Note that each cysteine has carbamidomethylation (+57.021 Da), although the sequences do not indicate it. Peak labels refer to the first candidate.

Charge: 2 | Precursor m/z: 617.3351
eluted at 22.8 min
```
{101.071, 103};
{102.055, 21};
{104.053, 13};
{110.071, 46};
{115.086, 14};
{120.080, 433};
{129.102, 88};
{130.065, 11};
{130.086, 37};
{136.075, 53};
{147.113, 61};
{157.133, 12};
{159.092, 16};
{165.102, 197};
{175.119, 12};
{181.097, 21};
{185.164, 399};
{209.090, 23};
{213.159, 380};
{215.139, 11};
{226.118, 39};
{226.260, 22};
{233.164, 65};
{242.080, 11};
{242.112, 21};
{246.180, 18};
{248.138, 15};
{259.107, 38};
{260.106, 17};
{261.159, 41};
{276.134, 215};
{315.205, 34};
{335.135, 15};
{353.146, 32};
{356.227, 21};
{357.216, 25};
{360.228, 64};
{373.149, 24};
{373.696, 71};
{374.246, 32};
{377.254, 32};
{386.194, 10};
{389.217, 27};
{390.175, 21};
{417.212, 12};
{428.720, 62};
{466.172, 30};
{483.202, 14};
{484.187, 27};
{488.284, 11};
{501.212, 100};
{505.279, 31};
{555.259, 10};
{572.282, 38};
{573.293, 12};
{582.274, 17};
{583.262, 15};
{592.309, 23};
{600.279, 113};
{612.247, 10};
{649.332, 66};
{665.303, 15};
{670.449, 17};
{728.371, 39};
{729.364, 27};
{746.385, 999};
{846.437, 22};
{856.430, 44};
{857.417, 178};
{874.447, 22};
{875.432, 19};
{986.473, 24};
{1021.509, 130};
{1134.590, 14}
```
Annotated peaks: 101.071 [immonium Q]; 104.053 [immonium M]; 120.080 [immonium F]; 129.102 [y1-H2O]; 130.086 [y1-NH3]; 147.113 [y1]; 185.164 [a2]; 213.159 [b2]; 226.118 [int(QP)]; 233.164 [int(LF-CO)]; 242.112 [int(PGS)]; 246.180 [y2]; 248.138 [int(FQ-CO)]; 260.106 [int(MQ)]; 261.159 [int(LF)]; 276.134 [int(FQ)]; 356.227 [y3-H2O]; 357.216 [y3-NH3]; 360.228 [b3]; 373.696 [y7++]; 389.217 [int(LFQ)]; 428.720 [y8-H2O++]; 488.284 [b4]; 501.212 [int(PGSMQ)]; 505.279 [y4]; 592.309 [y5]; 600.279 [int(PGSMQV)]; 649.332 [y6]; 728.371 [y7-H2O]; 729.364 [y7-NH3]; 746.385 [y7]; 856.430 [y8-H2O]; 857.417 [y8-NH3]; 874.447 [y8]; 1021.509 [y9]; 1134.590 [y10]
Peptide call: VLFQPGSMQVK
How sure: 99%
PTMs: none | Elemental formula: C56H92N14O15S | Intensity explained: 80% | Precursor neutral mass: 1232.656 Da

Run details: The digesting enzyme was trypsin. Data were collected on Orbitrap Exploris 480.